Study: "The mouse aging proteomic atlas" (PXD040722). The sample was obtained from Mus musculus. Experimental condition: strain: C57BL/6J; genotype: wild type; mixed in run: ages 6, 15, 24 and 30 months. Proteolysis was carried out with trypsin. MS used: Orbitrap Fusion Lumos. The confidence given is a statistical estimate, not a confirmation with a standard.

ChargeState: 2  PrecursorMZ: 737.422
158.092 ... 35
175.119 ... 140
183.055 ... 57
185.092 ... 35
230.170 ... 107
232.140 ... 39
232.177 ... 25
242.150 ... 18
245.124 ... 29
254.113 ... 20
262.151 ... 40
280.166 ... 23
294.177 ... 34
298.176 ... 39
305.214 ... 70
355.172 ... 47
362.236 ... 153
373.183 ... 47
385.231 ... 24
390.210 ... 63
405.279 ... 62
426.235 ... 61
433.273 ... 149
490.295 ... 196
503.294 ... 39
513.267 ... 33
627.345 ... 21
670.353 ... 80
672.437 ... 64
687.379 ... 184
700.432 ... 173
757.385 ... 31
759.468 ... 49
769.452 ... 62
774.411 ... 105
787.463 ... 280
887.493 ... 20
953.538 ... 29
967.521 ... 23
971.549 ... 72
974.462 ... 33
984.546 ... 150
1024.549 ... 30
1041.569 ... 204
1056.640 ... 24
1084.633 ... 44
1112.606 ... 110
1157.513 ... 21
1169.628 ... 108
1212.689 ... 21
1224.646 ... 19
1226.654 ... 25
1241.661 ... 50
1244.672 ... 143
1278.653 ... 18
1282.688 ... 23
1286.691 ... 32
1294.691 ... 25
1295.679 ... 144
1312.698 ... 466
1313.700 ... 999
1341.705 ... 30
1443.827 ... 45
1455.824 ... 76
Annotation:
158.092	y1-NH3
175.119	y1
185.092	int(SP)
242.150	int(IQ)
245.124	y2-NH3
262.151	y2
280.166	int(PLS-H2O)
298.176	int(PLS)
305.214	cleaved tag
362.236	b1
373.183	y3-NH3
390.210	y3
405.279	a2
426.235	int(PSIQ)
433.273	b2
490.295	b3
503.294	y4
513.267	int(PSIQS)
670.353	y6-NH3
672.437	a5
687.379	y6
700.432	b5
757.385	y7-NH3
759.468	a6
769.452	b6-H2O
774.411	y7
787.463	b6
887.493	y8
953.538	b8-H2O
967.521	y9-NH3
971.549	b8
984.546	y9
1024.549	y10-NH3
1041.569	y10
1056.640	a9
1084.633	b9
1112.606	y11
1212.689	b10
1282.688	b11-NH3
Candidate peptides:
1. [TMTpro]-GAGPLSPSIQSR - 99%
PTMs: a TMTpro tag on the N-terminus; Molecular formula: C57[13C]7H109N17[15N]2O20; Intensity explained: 54%; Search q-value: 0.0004; Protein: Receptor-type tyrosine-protein phosphatase F (Ptprf, A2A8L5); Position in protein: 986-997; Species: Mus musculus